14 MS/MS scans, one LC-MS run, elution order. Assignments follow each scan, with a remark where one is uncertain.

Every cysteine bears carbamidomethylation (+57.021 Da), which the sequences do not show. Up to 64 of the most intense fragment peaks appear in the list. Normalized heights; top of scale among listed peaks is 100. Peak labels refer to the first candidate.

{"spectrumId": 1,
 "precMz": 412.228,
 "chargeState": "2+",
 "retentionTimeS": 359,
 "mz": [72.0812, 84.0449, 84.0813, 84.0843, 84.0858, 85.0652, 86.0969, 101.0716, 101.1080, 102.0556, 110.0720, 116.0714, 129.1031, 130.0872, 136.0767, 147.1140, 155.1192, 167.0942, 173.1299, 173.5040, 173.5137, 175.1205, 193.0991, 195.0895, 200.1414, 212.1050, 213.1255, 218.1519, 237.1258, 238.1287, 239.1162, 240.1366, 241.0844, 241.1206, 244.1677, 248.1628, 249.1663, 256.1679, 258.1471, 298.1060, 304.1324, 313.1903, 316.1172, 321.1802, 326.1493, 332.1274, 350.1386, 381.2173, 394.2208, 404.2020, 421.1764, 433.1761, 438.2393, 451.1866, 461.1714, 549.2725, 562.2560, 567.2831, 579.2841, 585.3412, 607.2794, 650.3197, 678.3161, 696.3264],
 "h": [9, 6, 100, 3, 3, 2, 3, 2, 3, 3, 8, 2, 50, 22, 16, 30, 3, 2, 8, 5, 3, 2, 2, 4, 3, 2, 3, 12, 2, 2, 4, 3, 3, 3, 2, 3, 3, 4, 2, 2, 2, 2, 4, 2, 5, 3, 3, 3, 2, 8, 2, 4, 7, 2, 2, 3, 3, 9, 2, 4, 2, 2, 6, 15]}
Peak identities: 147.1140 y1+ +K; 218.1519 y2+ +A; 438.2393 y4+ +YG; 549.2725 b5+; 129.1031 y1-H2O+; 130.0872 y1-NH3+; 200.1414 y2-H2O+; 258.1471 y3-NH3+; 579.2841 y6-NH3+; 650.3197 y7-NH3+; 84.0813 imm. K-NH3; 101.1080 imm. K; 136.0767 imm. Y
Proposed peptide: RAASYGAK
Probability: 0.30
Could also be: THPNNIK - 0.25

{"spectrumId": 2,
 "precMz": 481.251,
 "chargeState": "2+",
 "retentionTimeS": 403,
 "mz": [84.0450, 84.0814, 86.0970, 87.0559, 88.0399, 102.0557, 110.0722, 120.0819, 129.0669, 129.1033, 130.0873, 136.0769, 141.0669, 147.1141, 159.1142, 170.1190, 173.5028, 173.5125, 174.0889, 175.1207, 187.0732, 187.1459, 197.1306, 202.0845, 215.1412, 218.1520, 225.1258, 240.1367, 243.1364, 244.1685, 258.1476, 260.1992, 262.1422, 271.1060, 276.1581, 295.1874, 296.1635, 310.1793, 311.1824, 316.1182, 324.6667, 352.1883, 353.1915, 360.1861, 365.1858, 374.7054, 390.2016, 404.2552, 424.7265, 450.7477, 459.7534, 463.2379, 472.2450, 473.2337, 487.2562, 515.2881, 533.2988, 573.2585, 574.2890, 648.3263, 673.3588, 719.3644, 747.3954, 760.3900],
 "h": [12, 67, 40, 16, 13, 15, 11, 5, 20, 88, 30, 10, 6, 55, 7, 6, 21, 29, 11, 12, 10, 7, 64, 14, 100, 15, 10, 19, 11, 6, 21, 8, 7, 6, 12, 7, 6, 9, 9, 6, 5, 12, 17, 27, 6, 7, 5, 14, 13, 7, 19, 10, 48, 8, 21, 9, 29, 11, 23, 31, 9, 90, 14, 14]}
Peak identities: 147.1141 y1+ +K; 276.1581 y2+ +E; 404.2552 y3+ +K; 533.2988 y4+ +E; 648.3263 y5+ +D; 324.6667 y5++; 719.3644 y6+ +A; 360.1861 y6++; 243.1364 b2+ +EI; 129.1033 y1-H2O+; 130.0873 y1-NH3+; 258.1476 y2-H2O+; 515.2881 y4-H2O+; 225.1258 b2-H2O+; 296.1635 b3-H2O+; 102.0557 a1+; 215.1412 a2+; 472.2450 precursor-H2O++; 187.0732 int. AD; 316.1182 int. ADE; 84.0450 imm. E-H2O; 84.0814 imm. K-NH3; 86.0970 imm. L/I; 88.0399 imm. D
Proposed peptide: EIADEKEK
Probability: 0.99
PTMs: none | Molecular formula: C40H68N10O17 | Protein's organism: Saccharomyces cerevisiae

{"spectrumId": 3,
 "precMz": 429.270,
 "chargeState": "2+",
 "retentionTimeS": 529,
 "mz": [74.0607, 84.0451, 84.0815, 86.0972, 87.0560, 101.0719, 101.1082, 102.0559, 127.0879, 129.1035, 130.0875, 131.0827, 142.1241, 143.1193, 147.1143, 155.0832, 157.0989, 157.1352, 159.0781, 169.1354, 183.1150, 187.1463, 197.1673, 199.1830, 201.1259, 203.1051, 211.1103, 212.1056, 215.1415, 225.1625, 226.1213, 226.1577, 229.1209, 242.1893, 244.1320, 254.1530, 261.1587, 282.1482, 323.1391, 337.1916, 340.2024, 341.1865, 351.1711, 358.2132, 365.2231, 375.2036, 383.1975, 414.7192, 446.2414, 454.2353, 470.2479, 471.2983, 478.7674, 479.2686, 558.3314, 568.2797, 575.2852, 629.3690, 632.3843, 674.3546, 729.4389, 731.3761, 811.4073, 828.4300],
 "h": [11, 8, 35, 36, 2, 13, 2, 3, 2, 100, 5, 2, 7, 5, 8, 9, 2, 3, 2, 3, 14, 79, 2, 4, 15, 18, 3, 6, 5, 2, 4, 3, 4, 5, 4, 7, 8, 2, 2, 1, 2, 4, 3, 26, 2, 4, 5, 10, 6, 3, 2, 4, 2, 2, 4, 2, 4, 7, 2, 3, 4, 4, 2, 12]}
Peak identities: 147.1143 y1+ +K; 632.3843 y6+; 729.4389 y7+ +P; 365.2231 y7++; 226.1577 b2+ +KP; 129.1035 y1-H2O+; 130.0875 y1-NH3+; 242.1893 y2-H2O+; 337.1916 b4-NH3+; 101.1082 a1+; 84.0815 imm. K-NH3; 86.0972 imm. L/I
Proposed peptide: KPAGPFIK
Probability: 0.90
PTMs: none | Molecular formula: C42H68N10O9 | Protein's organism: Saccharomyces cerevisiae
Probably mixed in: TILKPGVEANNK [z=3] - 215.1415 b2+; 261.1587 y2+; 375.2036 y3+; 446.2414 y4+; 575.2852 y5+; 674.3546 y6+; 731.3761 y7+; 828.4300 y8+

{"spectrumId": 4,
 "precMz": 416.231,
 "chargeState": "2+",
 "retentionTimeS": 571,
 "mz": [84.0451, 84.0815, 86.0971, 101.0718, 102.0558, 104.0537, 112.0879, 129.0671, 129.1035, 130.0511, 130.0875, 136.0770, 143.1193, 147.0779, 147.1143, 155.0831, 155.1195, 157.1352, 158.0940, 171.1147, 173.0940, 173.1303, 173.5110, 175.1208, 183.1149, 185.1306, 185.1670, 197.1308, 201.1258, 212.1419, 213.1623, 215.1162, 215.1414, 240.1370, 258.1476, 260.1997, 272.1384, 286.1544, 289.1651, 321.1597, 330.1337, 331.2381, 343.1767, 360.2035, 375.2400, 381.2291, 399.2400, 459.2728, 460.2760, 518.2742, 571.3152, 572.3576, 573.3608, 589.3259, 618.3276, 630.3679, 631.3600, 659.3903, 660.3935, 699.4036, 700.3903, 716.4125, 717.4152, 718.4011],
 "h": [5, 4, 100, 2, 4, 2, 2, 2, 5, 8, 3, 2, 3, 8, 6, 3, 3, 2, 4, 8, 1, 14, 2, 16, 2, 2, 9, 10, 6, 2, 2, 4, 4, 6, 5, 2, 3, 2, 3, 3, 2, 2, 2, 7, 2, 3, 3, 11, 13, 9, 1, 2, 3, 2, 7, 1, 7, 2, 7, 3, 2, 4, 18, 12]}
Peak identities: 147.1143 y1+ +K; 260.1997 y2+ +I; 331.2381 y3+ +A; 589.3259 y5+ +EE; 129.1035 y1-H2O+; 130.0875 y1-NH3+; 571.3152 y5-H2O+; 102.0558 a1+; 215.1414 a2+; 330.1337 int. EEA; 84.0451 imm. E-H2O; 84.0815 imm. K-NH3; 86.0971 imm. L/I
Proposed peptide: EIEEAIK
Probability: 0.95
PTMs: none | Molecular formula: C36H62N8O14 | Protein's organism: Saccharomyces cerevisiae

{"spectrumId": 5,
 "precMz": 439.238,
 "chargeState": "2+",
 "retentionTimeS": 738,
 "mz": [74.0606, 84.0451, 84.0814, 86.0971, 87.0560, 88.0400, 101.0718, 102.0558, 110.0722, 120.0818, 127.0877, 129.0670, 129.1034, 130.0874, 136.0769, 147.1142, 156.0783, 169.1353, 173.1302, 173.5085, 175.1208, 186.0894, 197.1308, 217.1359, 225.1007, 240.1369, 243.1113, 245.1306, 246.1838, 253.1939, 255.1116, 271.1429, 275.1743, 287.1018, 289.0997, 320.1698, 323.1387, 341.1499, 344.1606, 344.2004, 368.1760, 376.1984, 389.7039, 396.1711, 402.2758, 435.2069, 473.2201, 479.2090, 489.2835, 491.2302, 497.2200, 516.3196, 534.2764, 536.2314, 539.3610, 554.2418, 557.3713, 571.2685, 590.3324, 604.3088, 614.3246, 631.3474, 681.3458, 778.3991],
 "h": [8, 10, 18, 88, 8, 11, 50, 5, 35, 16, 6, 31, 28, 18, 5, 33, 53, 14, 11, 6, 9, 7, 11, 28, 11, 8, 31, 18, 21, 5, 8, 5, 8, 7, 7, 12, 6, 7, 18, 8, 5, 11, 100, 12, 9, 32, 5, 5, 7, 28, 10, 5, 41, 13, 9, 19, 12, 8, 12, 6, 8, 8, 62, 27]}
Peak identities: 147.1142 y1+ +K; 275.1743 y3+ +GA; 435.2069 y4+ +C; 534.2764 y5+ +V; 681.3458 y6+ +F; 778.3991 y7+ +P; 389.7039 y7++; 197.1308 b2+ +VP; 344.2004 b3+ +F; 129.1034 y1-H2O+; 130.0874 y1-NH3+; 169.1353 a2+; 289.0997 int. CGA; 84.0814 imm. K-NH3; 120.0818 imm. F
Proposed peptide: VPFVCGAK
Probability: 0.99
PTMs: only the fixed ones | Molecular formula: C40H64N10O10S

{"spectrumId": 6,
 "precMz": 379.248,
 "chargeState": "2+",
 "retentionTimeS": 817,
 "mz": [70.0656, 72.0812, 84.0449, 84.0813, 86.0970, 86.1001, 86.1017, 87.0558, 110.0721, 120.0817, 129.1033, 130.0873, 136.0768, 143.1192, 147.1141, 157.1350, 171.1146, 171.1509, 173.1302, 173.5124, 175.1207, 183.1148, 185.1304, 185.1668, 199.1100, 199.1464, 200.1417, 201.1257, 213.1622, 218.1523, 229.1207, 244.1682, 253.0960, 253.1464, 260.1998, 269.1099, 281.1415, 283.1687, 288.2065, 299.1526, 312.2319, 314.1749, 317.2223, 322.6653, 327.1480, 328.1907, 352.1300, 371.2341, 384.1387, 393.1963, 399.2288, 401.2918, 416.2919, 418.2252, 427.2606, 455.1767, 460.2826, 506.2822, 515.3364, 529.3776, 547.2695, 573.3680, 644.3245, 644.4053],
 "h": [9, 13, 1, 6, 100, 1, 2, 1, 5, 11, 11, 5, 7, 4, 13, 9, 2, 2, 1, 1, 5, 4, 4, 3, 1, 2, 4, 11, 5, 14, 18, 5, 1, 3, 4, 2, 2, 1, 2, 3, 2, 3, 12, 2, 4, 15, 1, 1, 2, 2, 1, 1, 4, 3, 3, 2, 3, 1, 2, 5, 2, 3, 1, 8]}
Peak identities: 147.1141 y1+ +K; 218.1523 y2+ +A; 317.2223 y3+ +V; 416.2919 y4+ +V; 529.3776 y5+ +L; 644.4053 y6+ +D; 229.1207 b2+ +ID; 129.1033 y1-H2O+; 130.0873 y1-NH3+; 200.1417 y2-H2O+; 201.1257 a2+; 143.1192 int. VA-CO; 171.1146 int. VA; 171.1509 int. VV-CO; 185.1668 int. LV-CO; 199.1464 int. VV; 213.1622 int. LV; 312.2319 int. LVV; 328.1907 int. DLV; 427.2606 int. DLVV; 72.0812 imm. V; 84.0813 imm. K-NH3; 86.0970 imm. L/I
Proposed peptide: IDLVVAK
Probability: 0.99
PTMs: none | Molecular formula: C35H64N8O10 | Protein's organism: Saccharomyces cerevisiae

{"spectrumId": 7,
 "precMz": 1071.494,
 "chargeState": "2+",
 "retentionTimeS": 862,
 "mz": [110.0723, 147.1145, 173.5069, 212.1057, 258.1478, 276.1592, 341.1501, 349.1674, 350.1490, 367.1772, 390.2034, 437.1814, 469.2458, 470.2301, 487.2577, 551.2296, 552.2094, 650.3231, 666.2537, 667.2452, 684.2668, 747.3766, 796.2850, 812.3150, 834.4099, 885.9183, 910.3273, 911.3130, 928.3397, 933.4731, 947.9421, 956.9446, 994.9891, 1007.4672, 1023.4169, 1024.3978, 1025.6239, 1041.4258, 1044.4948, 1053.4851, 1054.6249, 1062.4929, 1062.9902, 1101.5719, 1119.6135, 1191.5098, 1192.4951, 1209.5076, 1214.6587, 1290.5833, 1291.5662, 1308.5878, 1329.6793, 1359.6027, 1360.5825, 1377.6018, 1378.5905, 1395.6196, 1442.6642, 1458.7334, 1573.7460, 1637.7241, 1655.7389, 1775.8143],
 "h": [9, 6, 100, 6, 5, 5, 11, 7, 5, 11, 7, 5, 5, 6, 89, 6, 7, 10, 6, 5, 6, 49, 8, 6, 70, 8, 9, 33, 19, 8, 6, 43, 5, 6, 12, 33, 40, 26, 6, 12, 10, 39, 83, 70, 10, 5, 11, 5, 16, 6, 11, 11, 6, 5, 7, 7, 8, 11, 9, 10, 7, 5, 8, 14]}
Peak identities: 147.1145 y1+ +K; 276.1592 y2+ +E; 390.2034 y3+ +N; 487.2577 y4+ +P; 650.3231 y5+ +Y; 747.3766 y6+ +P; 834.4099 y7+ +S; 933.4731 y8+ +V; 1101.5719 y10+ +PA; 1214.6587 y11+ +L; 1329.6793 y12+ +D; 1458.7334 y13+ +E; 1573.7460 y14+ +D; 1775.8143 y16+ +SD; 956.9446 y17++ +H; 1007.4672 y18++ +T; 367.1772 b3+ +QTH; 684.2668 b6+ +SDD; 928.3397 b8+ +ED; 1041.4258 b9+ +L; 1209.5076 b11+ +PA; 1308.5878 b12+ +V; 1395.6196 b13+ +S; 1655.7389 b15+ +PY; 258.1478 y2-H2O+; 469.2458 y4-H2O+; 470.2301 y4-NH3+; 947.9421 y17-H2O++; 212.1057 b2-H2O+; 349.1674 b3-H2O+; 350.1490 b3-NH3+; 437.1814 b4-NH3+; 551.2296 b5-H2O+; 552.2094 b5-NH3+; 666.2537 b6-H2O+; 667.2452 b6-NH3+; 796.2850 b7-NH3+; 910.3273 b8-H2O+; 911.3130 b8-NH3+; 1023.4169 b9-H2O+; 1024.3978 b9-NH3+; 1191.5098 b11-H2O+; 1192.4951 b11-NH3+; 1290.5833 b12-H2O+; 1291.5662 b12-NH3+; 1377.6018 b13-H2O+; 1378.5905 b13-NH3+; 1637.7241 b15-H2O+; 1062.4929 precursor-H2O++; 1062.9902 precursor-NH3++; 341.1501 int. PNE; 110.0723 imm. H
Proposed peptide: QTHSDDEDLPAVSPYPNEK
Probability: 0.99
PTMs: none | Molecular formula: C91H136N24O36 | Protein's organism: Saccharomyces cerevisiae

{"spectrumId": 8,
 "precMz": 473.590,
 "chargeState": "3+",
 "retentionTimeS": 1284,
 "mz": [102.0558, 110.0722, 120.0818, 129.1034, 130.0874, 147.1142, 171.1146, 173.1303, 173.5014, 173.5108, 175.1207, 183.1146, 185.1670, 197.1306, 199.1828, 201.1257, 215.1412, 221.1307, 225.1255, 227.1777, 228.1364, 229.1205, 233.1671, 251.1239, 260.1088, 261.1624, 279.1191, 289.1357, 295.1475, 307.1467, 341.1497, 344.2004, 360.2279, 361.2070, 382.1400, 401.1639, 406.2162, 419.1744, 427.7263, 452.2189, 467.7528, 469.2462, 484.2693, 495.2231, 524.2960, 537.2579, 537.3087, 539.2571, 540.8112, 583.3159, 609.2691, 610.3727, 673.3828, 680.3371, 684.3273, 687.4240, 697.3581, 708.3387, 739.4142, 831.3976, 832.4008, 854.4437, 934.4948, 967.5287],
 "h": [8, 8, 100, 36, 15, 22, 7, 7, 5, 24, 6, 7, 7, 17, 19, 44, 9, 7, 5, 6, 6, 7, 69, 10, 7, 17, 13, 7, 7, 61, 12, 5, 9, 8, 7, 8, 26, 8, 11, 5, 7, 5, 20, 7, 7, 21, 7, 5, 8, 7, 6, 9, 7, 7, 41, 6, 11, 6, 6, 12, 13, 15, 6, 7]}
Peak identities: 147.1142 y1+ +K; 673.3828 y5+; 934.4948 y7+ +NF; 467.7528 y7++; 524.2960 y8++ +L; 129.1034 y1-H2O+; 130.0874 y1-NH3+; 225.1255 b2-H2O+; 102.0558 a1+; 215.1412 a2+; 120.0818 imm. F
Proposed peptide: ELELNFSRPWK
Probability: 0.90
PTMs: none | Molecular formula: C66H99N17O18 | Protein's organism: Saccharomyces cerevisiae

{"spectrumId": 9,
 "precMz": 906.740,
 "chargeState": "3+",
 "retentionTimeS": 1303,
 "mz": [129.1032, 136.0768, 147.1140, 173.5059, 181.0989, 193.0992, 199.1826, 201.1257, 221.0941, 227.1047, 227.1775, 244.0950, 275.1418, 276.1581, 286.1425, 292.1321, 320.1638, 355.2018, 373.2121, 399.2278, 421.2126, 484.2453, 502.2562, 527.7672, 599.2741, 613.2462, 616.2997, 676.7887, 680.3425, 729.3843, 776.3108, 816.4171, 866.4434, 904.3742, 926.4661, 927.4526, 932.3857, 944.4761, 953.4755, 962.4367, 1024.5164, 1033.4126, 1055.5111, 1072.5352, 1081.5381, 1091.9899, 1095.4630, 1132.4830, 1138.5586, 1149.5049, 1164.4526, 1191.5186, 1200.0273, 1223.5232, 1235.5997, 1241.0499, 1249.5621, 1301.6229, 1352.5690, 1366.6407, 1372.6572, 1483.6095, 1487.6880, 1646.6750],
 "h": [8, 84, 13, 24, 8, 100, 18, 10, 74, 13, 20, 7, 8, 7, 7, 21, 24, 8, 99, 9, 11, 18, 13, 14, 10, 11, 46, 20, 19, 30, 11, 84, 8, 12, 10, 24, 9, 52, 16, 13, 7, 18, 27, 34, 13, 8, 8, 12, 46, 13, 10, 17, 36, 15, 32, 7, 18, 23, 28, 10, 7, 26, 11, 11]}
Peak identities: 147.1140 y1+ +K; 276.1581 y2+ +E; 373.2121 y3+ +P; 502.2562 y4+ +E; 616.2997 y5+ +N; 729.3843 y6+ +I; 816.4171 y7+ +S; 944.4761 y8+ +Q; 1072.5352 y9+ +Q; 1235.5997 y10+ +Y; 1366.6407 y11+ +M; 962.4367 y15++; 1091.9899 y17++ +MQ; 1149.5049 y18++ +D; 1200.0273 y19++ +T; 1249.5621 y20++ +V; 221.0941 b2+ +GY; 320.1638 b3+ +V; 421.2126 b4+ +T; 1095.4630 b9+; 1223.5232 b10+ +Q; 1352.5690 b11+ +E; 676.7887 b11++; 1483.6095 b12+ +M; 1646.6750 b13+ +Y; 129.1032 y1-H2O+; 355.2018 y3-H2O+; 484.2453 y4-H2O+; 599.2741 y5-NH3+; 926.4661 y8-H2O+; 927.4526 y8-NH3+; 1055.5111 y9-NH3+; 527.7672 y9-H2O++; 1191.5186 y19-NH3++; 1241.0499 y20-NH3++; 193.0992 a2+; 201.1257 int. VT; 227.1047 int. EP; 244.0950 int. NE; 292.1321 int. YQ; 136.0768 imm. Y
Proposed peptide: GYVTDMQHYQEMYQQSINEPEK
Probability: 0.99
PTMs: none | Molecular formula: C117H172N30O41S2 | Protein's organism: Saccharomyces cerevisiae

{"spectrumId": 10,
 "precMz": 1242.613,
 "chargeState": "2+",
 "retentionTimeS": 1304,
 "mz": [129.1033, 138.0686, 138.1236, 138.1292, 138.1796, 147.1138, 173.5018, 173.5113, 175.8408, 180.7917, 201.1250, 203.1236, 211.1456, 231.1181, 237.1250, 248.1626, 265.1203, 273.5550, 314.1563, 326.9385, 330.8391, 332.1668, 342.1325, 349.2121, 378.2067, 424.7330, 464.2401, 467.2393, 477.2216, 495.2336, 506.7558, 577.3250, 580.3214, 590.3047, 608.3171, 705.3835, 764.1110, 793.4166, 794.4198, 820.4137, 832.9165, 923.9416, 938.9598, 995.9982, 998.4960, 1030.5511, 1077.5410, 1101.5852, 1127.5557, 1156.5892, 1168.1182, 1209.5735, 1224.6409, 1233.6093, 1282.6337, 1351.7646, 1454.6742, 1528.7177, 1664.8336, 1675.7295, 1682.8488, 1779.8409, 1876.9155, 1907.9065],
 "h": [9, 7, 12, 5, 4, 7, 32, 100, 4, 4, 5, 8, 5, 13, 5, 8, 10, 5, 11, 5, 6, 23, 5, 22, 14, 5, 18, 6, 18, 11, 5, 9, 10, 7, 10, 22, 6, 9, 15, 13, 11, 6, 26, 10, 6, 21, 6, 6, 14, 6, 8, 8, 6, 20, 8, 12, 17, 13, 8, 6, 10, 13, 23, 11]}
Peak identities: 147.1138 y1+ +K; 248.1626 y2+ +T; 349.2121 y3+ +T; 464.2401 y4+ +D; 577.3250 y5+ +I; 705.3835 y6+ +Q; 820.4137 y7+ +D; 1030.5511 y9+ +PI; 1101.5852 y10+ +A; 1664.8336 y14+; 1876.9155 y16+ +PD; 938.9598 y16++; 1127.5557 y19++ +TYL; 231.1181 b2+ +MV; 332.1668 b3+ +T; 495.2336 b4+ +Y; 608.3171 b5+ +L; 1454.6742 b12+; 832.9165 b14++ +PI; 1779.8409 b15+ +D; 1907.9065 b16+ +Q; 129.1033 y1-H2O+; 314.1563 b3-H2O+; 477.2216 b4-H2O+; 590.3047 b5-H2O+; 203.1236 a2+; 467.2393 a4+; 580.3214 a5+; 1233.6093 precursor-H2O++; 201.1250 int. VT; 211.1456 int. LP; 237.1250 int. TY-CO; 265.1203 int. TY; 342.1325 int. PDE; 378.2067 int. TYL
Proposed peptide: MVTYLPDEDRYAPIDQIDTTK
Probability: 0.99
PTMs: none | Molecular formula: C109H170N26O38S | Protein's organism: Saccharomyces cerevisiae

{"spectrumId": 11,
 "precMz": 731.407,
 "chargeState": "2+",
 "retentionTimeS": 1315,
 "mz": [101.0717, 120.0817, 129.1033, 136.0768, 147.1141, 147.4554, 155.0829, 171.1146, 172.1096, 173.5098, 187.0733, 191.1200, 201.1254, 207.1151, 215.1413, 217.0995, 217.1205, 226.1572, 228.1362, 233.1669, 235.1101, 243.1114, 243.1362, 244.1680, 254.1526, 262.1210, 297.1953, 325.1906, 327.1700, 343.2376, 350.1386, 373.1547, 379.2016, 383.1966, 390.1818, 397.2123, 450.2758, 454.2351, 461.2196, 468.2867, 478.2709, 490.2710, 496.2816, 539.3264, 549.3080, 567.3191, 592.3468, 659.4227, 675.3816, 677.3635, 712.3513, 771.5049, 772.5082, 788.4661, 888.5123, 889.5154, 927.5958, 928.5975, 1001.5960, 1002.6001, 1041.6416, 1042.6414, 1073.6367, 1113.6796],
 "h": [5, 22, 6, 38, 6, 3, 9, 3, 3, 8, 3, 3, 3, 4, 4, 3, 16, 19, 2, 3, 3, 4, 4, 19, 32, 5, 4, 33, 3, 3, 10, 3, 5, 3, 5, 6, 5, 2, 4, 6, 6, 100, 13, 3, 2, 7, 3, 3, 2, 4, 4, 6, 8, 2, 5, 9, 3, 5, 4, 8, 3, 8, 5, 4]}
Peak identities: 147.1141 y1+ +K; 888.5123 y8+; 1001.5960 y9+ +L; 262.1210 b2+ +FN; 390.1818 b3+ +Q; 461.2196 b4+ +A; 129.1033 y1-H2O+; 373.1547 b3-NH3+; 101.0717 imm. Q; 120.0817 imm. F
Proposed peptide: FNQALTLDVDVVK
Probability: 0.85
PTMs: none | Molecular formula: C66H108N16O21 | Protein's organism: Saccharomyces cerevisiae

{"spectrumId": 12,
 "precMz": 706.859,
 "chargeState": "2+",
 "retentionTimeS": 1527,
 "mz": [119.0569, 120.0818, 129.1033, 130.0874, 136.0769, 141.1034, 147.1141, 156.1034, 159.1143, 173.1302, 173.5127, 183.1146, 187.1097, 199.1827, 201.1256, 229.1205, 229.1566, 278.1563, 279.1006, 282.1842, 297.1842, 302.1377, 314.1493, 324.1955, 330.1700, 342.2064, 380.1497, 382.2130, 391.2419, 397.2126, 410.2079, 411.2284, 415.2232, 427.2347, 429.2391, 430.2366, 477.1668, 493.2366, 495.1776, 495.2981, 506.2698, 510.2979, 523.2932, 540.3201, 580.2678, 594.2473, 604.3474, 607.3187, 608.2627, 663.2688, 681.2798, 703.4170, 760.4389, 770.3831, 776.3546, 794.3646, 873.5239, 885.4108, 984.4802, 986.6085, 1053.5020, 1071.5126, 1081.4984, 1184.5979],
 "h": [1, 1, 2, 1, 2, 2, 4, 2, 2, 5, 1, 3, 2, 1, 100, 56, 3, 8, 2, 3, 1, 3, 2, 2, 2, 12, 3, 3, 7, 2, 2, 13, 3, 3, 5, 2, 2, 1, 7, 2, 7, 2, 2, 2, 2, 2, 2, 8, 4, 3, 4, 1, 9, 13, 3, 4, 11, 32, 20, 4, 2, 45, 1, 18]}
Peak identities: 147.1141 y1+ +K; 278.1563 y2+ +M; 391.2419 y3+ +I; 506.2698 y4+ +D; 607.3187 y5+ +T; 770.3831 y6+ +Y; 885.4108 y7+ +D; 984.4802 y8+ +V; 1071.5126 y9+ +S; 1184.5979 y10+ +L; 229.1205 b2+ +DI; 342.2064 b3+ +L; 429.2391 b4+ +S; 129.1033 y1-H2O+; 130.0874 y1-NH3+; 1053.5020 y9-H2O+; 324.1955 b3-H2O+; 411.2284 b4-H2O+; 510.2979 b5-H2O+; 201.1256 a2+; 159.1143 int. SV-CO; 187.1097 int. SV; 279.1006 int. DY; 302.1377 int. SVD; 330.1700 int. TDI; 380.1497 int. DYT; 415.2232 int. LSVD; 493.2366 int. YTDI; 495.1776 int. DYTD; 136.0769 imm. Y
Proposed peptide: DILSVDYTDIMK
Probability: 0.99
PTMs: none | Molecular formula: C62H101N13O22S

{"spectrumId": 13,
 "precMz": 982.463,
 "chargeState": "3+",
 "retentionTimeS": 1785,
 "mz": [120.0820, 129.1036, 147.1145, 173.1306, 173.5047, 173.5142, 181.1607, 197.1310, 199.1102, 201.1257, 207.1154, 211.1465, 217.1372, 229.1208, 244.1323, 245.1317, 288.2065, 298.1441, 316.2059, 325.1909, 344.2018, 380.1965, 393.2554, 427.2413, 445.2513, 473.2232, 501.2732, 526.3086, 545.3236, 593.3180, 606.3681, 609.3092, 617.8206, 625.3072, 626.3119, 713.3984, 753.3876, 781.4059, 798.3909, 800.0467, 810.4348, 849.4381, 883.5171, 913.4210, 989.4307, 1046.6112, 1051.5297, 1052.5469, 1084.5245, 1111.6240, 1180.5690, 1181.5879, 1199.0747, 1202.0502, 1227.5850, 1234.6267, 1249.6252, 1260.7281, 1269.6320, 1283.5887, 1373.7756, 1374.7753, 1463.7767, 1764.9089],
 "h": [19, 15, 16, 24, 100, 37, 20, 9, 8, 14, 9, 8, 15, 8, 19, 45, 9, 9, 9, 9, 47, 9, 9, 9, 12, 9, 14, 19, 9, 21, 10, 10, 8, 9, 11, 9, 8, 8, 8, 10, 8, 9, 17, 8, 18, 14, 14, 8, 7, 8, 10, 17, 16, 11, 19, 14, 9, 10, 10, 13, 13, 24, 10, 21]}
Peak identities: no assignments
Proposed peptide: none found

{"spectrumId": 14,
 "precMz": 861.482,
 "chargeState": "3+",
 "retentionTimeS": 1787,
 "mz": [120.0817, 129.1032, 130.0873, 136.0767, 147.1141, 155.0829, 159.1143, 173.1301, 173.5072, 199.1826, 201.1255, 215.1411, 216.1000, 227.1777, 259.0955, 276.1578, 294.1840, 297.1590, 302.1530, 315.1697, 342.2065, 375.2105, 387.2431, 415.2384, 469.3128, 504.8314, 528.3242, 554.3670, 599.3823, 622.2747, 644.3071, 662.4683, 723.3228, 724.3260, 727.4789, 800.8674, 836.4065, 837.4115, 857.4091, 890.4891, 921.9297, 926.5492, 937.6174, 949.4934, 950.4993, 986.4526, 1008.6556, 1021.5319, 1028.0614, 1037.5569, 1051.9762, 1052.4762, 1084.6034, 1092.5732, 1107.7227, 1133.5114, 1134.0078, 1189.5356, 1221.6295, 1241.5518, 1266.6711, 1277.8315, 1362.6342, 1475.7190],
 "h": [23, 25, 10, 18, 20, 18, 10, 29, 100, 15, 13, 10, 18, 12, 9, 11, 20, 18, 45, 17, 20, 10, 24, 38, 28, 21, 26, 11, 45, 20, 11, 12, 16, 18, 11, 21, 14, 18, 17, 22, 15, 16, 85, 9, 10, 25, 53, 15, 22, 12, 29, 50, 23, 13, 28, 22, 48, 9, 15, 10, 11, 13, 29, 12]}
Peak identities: no assignments
Proposed peptide: unassigned

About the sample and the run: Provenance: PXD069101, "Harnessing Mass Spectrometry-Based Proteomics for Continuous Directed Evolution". Derived from Saccharomyces cerevisiae. Yeast OrthoRep populations carrying the Arabidopsis methionine synthases AtMS1 or AtMS2 were continuously evolved under rising selenomethionine in methionine-free medium. Label-free untargeted proteomics compared evolved with unevolved (starter) populations of each enzyme to assess target enzyme abundance and host methionine metabolic adaptation. Sample details: method: nano C18 LC, Orbitrap Fusion DDA, label-free. Proteolysis: trypsin. Fragmentation: HCD.